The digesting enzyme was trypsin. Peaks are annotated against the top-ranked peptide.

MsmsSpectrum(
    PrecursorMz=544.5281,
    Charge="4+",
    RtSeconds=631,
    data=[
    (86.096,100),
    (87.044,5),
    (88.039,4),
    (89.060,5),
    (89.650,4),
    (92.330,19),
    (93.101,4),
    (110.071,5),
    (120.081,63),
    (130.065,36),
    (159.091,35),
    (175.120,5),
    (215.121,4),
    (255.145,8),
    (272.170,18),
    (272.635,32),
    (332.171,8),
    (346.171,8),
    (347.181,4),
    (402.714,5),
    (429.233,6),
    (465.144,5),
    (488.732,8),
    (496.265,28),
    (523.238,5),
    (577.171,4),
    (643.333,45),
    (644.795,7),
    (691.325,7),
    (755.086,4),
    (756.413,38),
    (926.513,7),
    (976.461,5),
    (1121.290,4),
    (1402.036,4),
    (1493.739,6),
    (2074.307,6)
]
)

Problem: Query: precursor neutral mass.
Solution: Take the m/z, subtract 1.00728, multiply what remains by 4, and you get 2174.083 Da.

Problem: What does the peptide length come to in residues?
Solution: Residue count: 17.

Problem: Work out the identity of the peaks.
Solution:
y1 +R: 175.12
y2 +P: 272.17
y4 +SH: 496.27
y5 +F: 643.33
y6 +L: 756.41
y8 +GI: 926.51
b2 +[iTRAQ4plex]-FH: 429.23
b2^2: 215.12
b3^2 +D: 272.64
b4 +F: 691.33
b4^2: 346.17
b5^2 +L: 402.71
b7 +GD: 976.46
b7^2: 488.73
y2-NH3: 255.15
b8-H2O^2: 523.24
b10-H2O^2: 644.80
immonium L/I: 86.10
immonium D: 88.04
immonium H: 110.07
immonium F: 120.08
immonium W: 159.09

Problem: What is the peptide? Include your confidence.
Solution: [iTRAQ4plex]-FHDFLGDSWGILFSHPR - 99%

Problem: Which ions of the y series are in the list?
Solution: y1, y2, y4, y5, y6 and y8.

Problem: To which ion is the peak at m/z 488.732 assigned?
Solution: m/z 488.732 is assigned as b7^2, that is, the first 7 residues (FHDFLGD), charge 2+.

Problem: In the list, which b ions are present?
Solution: b2, b3, b4, b5 and b7.

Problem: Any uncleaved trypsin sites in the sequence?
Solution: No, none.